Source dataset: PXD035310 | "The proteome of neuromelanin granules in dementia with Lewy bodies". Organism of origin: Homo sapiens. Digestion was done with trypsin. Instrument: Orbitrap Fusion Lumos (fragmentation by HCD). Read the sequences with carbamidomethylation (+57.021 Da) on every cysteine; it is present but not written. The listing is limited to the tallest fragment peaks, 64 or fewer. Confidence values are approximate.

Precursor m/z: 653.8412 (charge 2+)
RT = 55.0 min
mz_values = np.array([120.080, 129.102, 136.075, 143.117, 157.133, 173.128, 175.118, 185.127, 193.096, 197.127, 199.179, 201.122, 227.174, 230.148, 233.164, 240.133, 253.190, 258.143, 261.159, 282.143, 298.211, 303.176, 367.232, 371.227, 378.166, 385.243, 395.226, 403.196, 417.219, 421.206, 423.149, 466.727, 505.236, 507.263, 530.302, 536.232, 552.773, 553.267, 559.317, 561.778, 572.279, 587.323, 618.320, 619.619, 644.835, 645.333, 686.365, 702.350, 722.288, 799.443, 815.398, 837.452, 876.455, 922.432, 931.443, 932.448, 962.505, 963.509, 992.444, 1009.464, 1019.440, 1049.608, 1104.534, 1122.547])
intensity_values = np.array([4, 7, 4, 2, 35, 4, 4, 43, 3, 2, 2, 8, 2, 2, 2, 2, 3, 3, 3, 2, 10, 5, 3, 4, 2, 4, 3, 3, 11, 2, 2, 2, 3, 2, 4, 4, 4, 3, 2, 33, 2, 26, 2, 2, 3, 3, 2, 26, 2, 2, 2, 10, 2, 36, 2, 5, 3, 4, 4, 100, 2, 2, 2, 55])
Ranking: no confident match